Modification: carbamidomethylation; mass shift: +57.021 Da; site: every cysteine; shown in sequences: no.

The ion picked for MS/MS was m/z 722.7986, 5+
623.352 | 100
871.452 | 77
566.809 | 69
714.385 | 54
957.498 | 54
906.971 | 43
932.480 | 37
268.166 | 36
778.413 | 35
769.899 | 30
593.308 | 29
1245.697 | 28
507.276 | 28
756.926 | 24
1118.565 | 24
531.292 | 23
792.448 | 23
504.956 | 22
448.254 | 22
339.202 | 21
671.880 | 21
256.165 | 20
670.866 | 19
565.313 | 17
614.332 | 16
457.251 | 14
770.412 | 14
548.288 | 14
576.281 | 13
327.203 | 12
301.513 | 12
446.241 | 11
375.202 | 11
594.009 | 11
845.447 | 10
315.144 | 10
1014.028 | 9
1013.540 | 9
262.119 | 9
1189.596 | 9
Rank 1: KPAGLSHVEAAALPVAALTAWQSLVDTAEVRPGQR [90%]
Modifications: none | Formula: C160H261N47O48 | Theoretical neutral mass: 3608.9427 Da | Explained intensity: 79% | Cleavages seen: 15 of 34 | Observed mass: 3608.957 Da | Order not fixed by the main ion series: K1-A11, V15-A16, V25-D26, T27-R31, P32-R35
Matched peaks: 256.17 -> int(AAL), 268.17 -> int(PVA), 315.14 -> int(WQ), 327.20 -> int(AAAL), 339.20 -> int(PAGL), 448.25 -> b14^3+, 457.25 -> y4, 504.96 -> b16^3+, 507.28 -> y9^2+, 531.29 -> b11^2+, 566.81 -> b12^2+, 614.33 -> y11^2+, 623.35 -> b13^2+, 670.87 -> y12^2+, 671.88 -> b14^2+, 714.39 -> y13^2+, 756.93 -> b16^2+, 769.90 -> y14-17^2+, 778.41 -> y14^2+, 792.45 -> b17^2+, 871.45 -> y15^2+, 906.97 -> y16^2+, 957.50 -> y17^2+, 1013.54 -> y9, 1014.03 -> y18^2+, 1245.70 -> b13

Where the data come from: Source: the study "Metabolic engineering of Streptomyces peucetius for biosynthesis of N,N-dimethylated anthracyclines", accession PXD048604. Source species: Streptomyces peucetius subsp. caesius. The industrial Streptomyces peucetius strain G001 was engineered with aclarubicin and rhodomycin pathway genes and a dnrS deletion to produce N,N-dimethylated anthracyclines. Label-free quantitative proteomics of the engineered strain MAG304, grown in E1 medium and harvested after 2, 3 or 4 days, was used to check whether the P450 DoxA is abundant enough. Proteins were subjected to digestion with trypsin. Spectra were acquired by HCD fragmentation; the instrument was Q Exactive HF.